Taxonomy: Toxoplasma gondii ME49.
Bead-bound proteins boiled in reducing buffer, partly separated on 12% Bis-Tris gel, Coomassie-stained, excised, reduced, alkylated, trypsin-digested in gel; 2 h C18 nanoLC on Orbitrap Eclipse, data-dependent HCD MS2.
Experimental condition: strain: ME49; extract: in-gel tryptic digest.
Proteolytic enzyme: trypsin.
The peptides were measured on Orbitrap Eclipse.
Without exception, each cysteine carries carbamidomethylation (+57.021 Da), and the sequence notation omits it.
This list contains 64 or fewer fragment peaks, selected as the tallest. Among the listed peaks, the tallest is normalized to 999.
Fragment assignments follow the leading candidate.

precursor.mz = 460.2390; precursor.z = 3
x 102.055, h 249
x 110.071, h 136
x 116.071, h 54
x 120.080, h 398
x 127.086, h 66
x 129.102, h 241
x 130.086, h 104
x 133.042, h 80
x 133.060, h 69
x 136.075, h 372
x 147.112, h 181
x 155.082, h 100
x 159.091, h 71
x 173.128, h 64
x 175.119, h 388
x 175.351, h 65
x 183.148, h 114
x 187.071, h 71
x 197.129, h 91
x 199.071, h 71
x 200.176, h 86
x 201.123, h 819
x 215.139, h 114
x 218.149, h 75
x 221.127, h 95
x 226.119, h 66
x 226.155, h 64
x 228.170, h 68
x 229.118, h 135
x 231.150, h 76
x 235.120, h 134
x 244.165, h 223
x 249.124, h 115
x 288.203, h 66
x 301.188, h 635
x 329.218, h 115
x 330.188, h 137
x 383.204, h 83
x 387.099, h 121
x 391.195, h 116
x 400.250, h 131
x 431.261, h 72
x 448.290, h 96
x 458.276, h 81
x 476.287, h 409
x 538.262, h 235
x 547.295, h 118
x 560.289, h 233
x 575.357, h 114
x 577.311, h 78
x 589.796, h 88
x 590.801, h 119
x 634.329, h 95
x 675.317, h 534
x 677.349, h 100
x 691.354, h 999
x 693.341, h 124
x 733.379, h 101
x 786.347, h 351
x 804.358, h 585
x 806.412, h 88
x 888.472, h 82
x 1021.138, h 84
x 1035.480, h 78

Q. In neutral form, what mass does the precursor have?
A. Applying (m/z − 1.00728) × 3 yields 1377.695 Da.

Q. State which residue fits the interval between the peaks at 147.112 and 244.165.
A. Between the peaks lies a gap of 97.053, matching proline (P), for which the residue mass is 97.053.

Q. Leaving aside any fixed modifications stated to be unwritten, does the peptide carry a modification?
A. No, there is none to report.

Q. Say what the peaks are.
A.
  301.188 y3
  804.358 y7
  675.317 y6
  476.287 b4
  120.080 Imm-F
  786.347 y7-H2O
  102.055 Imm-E
  129.102 y1-H2O
  560.289 y5
  244.165 y2
  147.112 y1
  400.250 y4
  329.218 b3
  575.357 b5
  130.086 y1-NH3
  448.290 a4
  200.176 a2
  458.276 b4-H2O
  133.042 Imm-C(cam)
  228.170 b2
  226.155 y2-H2O

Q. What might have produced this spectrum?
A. {"KVTFVEDCVGPK": "99%"}

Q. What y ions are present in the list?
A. y1, y2, y3, y4, y5, y6 and y7.

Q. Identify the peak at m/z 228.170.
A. m/z 228.170, ion b2, the first 2 residues (KV), charge 1+.